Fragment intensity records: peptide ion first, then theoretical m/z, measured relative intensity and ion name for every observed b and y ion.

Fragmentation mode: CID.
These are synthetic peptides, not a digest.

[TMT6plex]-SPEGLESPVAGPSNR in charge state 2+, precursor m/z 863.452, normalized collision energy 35
m=289.162 i=100 = y2; m=317.202 i=330 = b1; m=376.194 i=20 = y3; m=414.255 i=10 = b2; m=473.247 i=80 = y4; m=530.268 i=220 = y5
m=543.298 i=320 = b3; m=600.319 i=80 = b4; m=601.305 i=210 = y6; m=700.374 i=30 = y7; m=705.355 i=140 = y14^2; m=713.403 i=200 = b5
m=797.426 i=380 = y8; m=842.446 i=569 = b6; m=884.458 i=619 = y9; m=929.478 i=260 = b7; m=1013.501 i=240 = y10; m=1026.531 i=20 = b8
m=1125.599 i=250 = b9; m=1126.585 i=160 = y11; m=1183.607 i=480 = y12; m=1196.636 i=270 = b10; m=1253.657 i=160 = b11; m=1312.649 i=50 = y13
m=1350.710 i=20 = b12; m=1409.702 i=999 = y14; m=1437.742 i=20 = b13; m=1551.785 i=100 = b14

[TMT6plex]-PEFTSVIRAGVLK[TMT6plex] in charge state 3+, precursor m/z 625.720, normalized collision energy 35
m=188.642 i=28 = y1^2; m=294.718 i=28 = y3^2; m=376.276 i=583 = y1; m=436.798 i=166 = y6^2; m=456.266 i=416 = b2; m=489.360 i=583 = y2
m=493.340 i=111 = y7^2; m=542.874 i=111 = y8^2; m=580.337 i=999 = b8^2; m=586.390 i=111 = y9^2; m=588.428 i=222 = y3; m=603.334 i=222 = b3
m=615.856 i=250 = b9^2; m=636.914 i=250 = y10^2; m=644.367 i=139 = b10^2; m=645.450 i=555 = y4; m=693.901 i=222 = b11^2; m=704.382 i=83 = b4
m=710.448 i=611 = y11^2; m=716.487 i=638 = y5; m=750.443 i=305 = b12^2; m=774.969 i=166 = y12^2; m=791.414 i=166 = b5; m=872.588 i=111 = y6
m=890.482 i=416 = b6; m=1003.566 i=139 = b7

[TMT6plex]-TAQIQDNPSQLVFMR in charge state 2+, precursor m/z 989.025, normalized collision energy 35
m=331.218 i=50 = b1; m=402.255 i=90 = b2; m=453.228 i=80 = y3; m=530.314 i=290 = b3; m=552.296 i=50 = y4; m=643.398 i=190 = b4
m=665.380 i=70 = y5; m=771.456 i=120 = b5; m=788.401 i=10 = y13^2; m=793.439 i=50 = y6; m=823.920 i=10 = y14^2; m=880.471 i=30 = y7
m=886.483 i=969 = b6; m=977.524 i=200 = y8; m=1000.526 i=190 = b7; m=1091.567 i=999 = y9; m=1184.611 i=40 = b9; m=1206.594 i=140 = y10
m=1312.669 i=50 = b10; m=1334.652 i=190 = y11; m=1425.754 i=40 = b11; m=1447.736 i=140 = y12; m=1524.822 i=70 = b12; m=1575.795 i=70 = y13
m=1646.832 i=100 = y14; m=1671.890 i=20 = b13; m=1802.931 i=50 = b14

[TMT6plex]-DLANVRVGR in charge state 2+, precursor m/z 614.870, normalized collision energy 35
m=175.119 i=20 = y1; m=331.209 i=50 = y3; m=345.197 i=370 = b1; m=386.233 i=10 = y7^2; m=442.775 i=999 = y8^2; m=449.769 i=80 = b6^2
m=458.281 i=70 = b2; m=487.310 i=30 = y4; m=499.303 i=30 = b7^2; m=527.814 i=100 = b8^2; m=529.318 i=70 = b3; m=586.378 i=110 = y5
m=643.361 i=80 = b4; m=700.421 i=30 = y6; m=742.430 i=60 = b5; m=771.458 i=60 = y7; m=884.542 i=350 = y8; m=898.531 i=30 = b6
m=997.599 i=10 = b7; m=1054.621 i=100 = b8

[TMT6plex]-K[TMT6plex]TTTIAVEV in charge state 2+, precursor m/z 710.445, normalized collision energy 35
m=445.789 i=60 = b4^2; m=502.331 i=180 = b5^2; m=537.850 i=639 = b6^2; m=587.428 i=769 = b1; m=651.905 i=999 = b8^2; m=688.476 i=90 = b2
m=890.571 i=20 = b4; m=1003.655 i=30 = b5; m=1074.692 i=40 = b6; m=1173.761 i=70 = b7

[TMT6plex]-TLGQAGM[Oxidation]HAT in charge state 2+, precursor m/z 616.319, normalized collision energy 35
m=328.162 i=40 = y3; m=331.218 i=10 = b1; m=444.302 i=20 = b2; m=475.197 i=70 = y4; m=501.323 i=10 = b3; m=521.271 i=629 = b8^2
m=532.218 i=20 = y5; m=556.790 i=999 = b9^2; m=603.255 i=20 = y6; m=629.382 i=30 = b4; m=700.419 i=40 = b5; m=757.441 i=40 = b6
m=788.336 i=10 = y8; m=904.476 i=150 = b7

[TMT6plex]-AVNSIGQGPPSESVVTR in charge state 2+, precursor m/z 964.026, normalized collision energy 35
m=301.207 i=160 = b1; m=375.235 i=50 = y3; m=400.276 i=250 = b2; m=474.303 i=30 = y4; m=486.261 i=30 = y9^2; m=514.319 i=350 = b3
m=514.772 i=60 = y10^2; m=561.336 i=430 = y5; m=578.801 i=20 = y11^2; m=601.351 i=579 = b4; m=663.854 i=10 = y13^2; m=690.378 i=60 = y6
m=714.435 i=490 = b5; m=771.456 i=280 = b6; m=777.410 i=50 = y7; m=813.926 i=20 = y16^2; m=874.463 i=240 = y8; m=899.515 i=889 = b7
m=956.536 i=200 = b8; m=971.516 i=410 = y9; m=1028.537 i=989 = y10; m=1053.589 i=90 = b9; m=1156.596 i=100 = y11; m=1213.617 i=999 = y12
m=1237.674 i=40 = b11; m=1326.701 i=200 = y13; m=1366.716 i=210 = b12; m=1413.733 i=240 = y14; m=1453.748 i=50 = b13; m=1527.776 i=320 = y15
m=1552.817 i=60 = b14; m=1626.845 i=150 = y16; m=1651.885 i=40 = b15; m=1752.933 i=80 = b16

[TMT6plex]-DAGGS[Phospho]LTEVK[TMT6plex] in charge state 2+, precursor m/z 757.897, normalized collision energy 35
m=345.197 i=609 = b1; m=376.276 i=999 = y1; m=416.234 i=150 = b2; m=473.256 i=350 = b3; m=475.344 i=779 = y2; m=493.262 i=40 = y6^2
m=521.773 i=20 = y7^2; m=530.277 i=190 = b4; m=550.284 i=30 = y8^2; m=585.802 i=50 = y9^2; m=604.387 i=290 = y3; m=697.276 i=50 = b5
m=705.434 i=310 = y4; m=810.360 i=40 = b6; m=818.518 i=659 = y5; m=911.407 i=60 = b7; m=985.517 i=110 = y6; m=1040.450 i=140 = b8
m=1042.538 i=190 = y7; m=1099.560 i=50 = y8; m=1139.518 i=480 = b9; m=1170.597 i=370 = y9

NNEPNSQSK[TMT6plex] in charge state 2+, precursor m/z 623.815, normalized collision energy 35
m=229.093 i=180 = b2; m=339.703 i=20 = y4^2; m=358.136 i=350 = b3; m=376.276 i=140 = y1; m=445.251 i=260 = y6^2; m=463.308 i=360 = y2
m=509.772 i=160 = y7^2; m=566.793 i=40 = y8^2; m=569.231 i=30 = b5; m=591.366 i=110 = y3; m=656.263 i=20 = b6; m=678.398 i=70 = y4
m=784.322 i=70 = b7; m=792.441 i=30 = y5; m=871.354 i=50 = b8; m=889.494 i=999 = y6; m=1018.537 i=70 = y7

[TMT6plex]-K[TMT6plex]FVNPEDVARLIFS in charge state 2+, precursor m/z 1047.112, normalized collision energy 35
m=525.285 i=20 = y9^2; m=587.428 i=270 = b1; m=635.388 i=30 = y5; m=644.869 i=290 = b7^2; m=680.367 i=10 = y12^2; m=694.403 i=100 = b8^2
m=706.425 i=110 = y6; m=729.922 i=70 = b9^2; m=734.497 i=160 = b2; m=805.493 i=999 = y7; m=807.972 i=300 = b10^2; m=833.565 i=160 = b3
m=864.514 i=350 = b11^2; m=920.520 i=549 = y8; m=947.608 i=430 = b4; m=994.590 i=919 = b13^2; m=1146.615 i=250 = y10; m=1173.703 i=160 = b6
m=1260.658 i=130 = y11; m=1288.730 i=859 = b7; m=1359.727 i=80 = y12; m=1387.799 i=60 = b8; m=1458.836 i=40 = b9; m=1506.795 i=130 = y13

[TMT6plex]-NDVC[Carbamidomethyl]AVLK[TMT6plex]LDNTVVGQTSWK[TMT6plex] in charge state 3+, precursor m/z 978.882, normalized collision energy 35
m=344.213 i=27 = b1; m=375.721 i=54 = y4^2; m=376.276 i=351 = y1; m=439.750 i=54 = y5^2; m=459.240 i=297 = b2; m=558.308 i=108 = b3
m=562.355 i=135 = y2; m=617.853 i=54 = y9^2; m=649.387 i=162 = y3; m=679.897 i=324 = b8^2; m=718.339 i=135 = b4; m=732.388 i=81 = y11^2
m=736.439 i=243 = b9^2; m=750.435 i=189 = y4; m=789.376 i=162 = b5; m=793.952 i=945 = b10^2; m=850.974 i=351 = b11^2; m=878.493 i=324 = y5
m=888.445 i=297 = b6; m=901.498 i=513 = b12^2; m=935.515 i=999 = y6; m=951.032 i=972 = b13^2; m=967.559 i=162 = y13^2; m=1000.566 i=405 = b14^2
m=1001.529 i=162 = b7; m=1024.101 i=108 = y14^2; m=1029.077 i=162 = b15^2; m=1034.583 i=405 = y7; m=1073.635 i=54 = y15^2; m=1093.106 i=216 = b16^2
m=1109.154 i=54 = y16^2; m=1133.652 i=216 = y8; m=1143.630 i=81 = b17^2; m=1187.146 i=108 = b18^2; m=1189.169 i=108 = y17^2; m=1234.699 i=108 = y9
m=1238.703 i=405 = y18^2; m=1280.186 i=81 = b19^2; m=1296.217 i=81 = y19^2; m=1348.742 i=351 = y10; m=1358.787 i=81 = b8; m=1463.769 i=108 = y11
m=1471.871 i=54 = b9; m=1576.853 i=81 = y12; m=1586.898 i=54 = b10; m=1801.988 i=108 = b12

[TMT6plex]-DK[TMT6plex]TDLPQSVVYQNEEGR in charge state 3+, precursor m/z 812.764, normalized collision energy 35
m=232.140 i=10 = y2; m=345.197 i=70 = b1; m=351.731 i=20 = b2^2; m=361.183 i=30 = y3; m=402.255 i=30 = b3^2; m=459.768 i=999 = b4^2
m=490.226 i=30 = y4; m=516.310 i=250 = b5^2; m=564.837 i=80 = b6^2; m=604.269 i=90 = y5; m=628.866 i=290 = b7^2; m=654.813 i=20 = y11^2
m=672.382 i=300 = b8^2; m=702.455 i=10 = b2; m=703.339 i=110 = y12^2; m=721.916 i=280 = b9^2; m=732.327 i=110 = y6; m=759.881 i=30 = y13^2
m=771.451 i=460 = b10^2; m=852.982 i=90 = b11^2; m=895.390 i=420 = y7; m=917.012 i=40 = b12^2; m=918.530 i=210 = b4; m=974.033 i=20 = b13^2
m=994.459 i=360 = y8; m=1031.614 i=240 = b5; m=1038.554 i=60 = b14^2; m=1046.547 i=100 = y16^2; m=1093.527 i=90 = y9; m=1103.076 i=100 = b15^2
m=1131.586 i=40 = b16^2; m=1180.559 i=170 = y10; m=1256.725 i=20 = b7; m=1308.618 i=30 = y11; m=1405.671 i=110 = y12; m=1442.826 i=10 = b9
m=1518.755 i=200 = y13; m=1541.894 i=10 = b10

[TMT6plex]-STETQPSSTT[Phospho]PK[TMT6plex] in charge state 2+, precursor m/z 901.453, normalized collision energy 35
m=317.202 i=10 = b1; m=376.276 i=100 = y1; m=418.250 i=20 = b2; m=465.231 i=10 = y6^2; m=473.328 i=999 = y2; m=547.292 i=40 = b3
m=577.786 i=10 = y8^2; m=628.310 i=40 = y9^2; m=648.340 i=30 = b4; m=654.343 i=20 = y3; m=692.832 i=20 = y10^2; m=755.390 i=60 = y4
m=776.399 i=320 = b5; m=842.422 i=100 = y5; m=873.452 i=70 = b6; m=929.454 i=30 = y6; m=960.484 i=50 = b7; m=1026.507 i=120 = y7
m=1047.516 i=60 = b8; m=1148.563 i=30 = b9; m=1255.613 i=30 = y9; m=1329.577 i=10 = b10; m=1485.703 i=10 = y11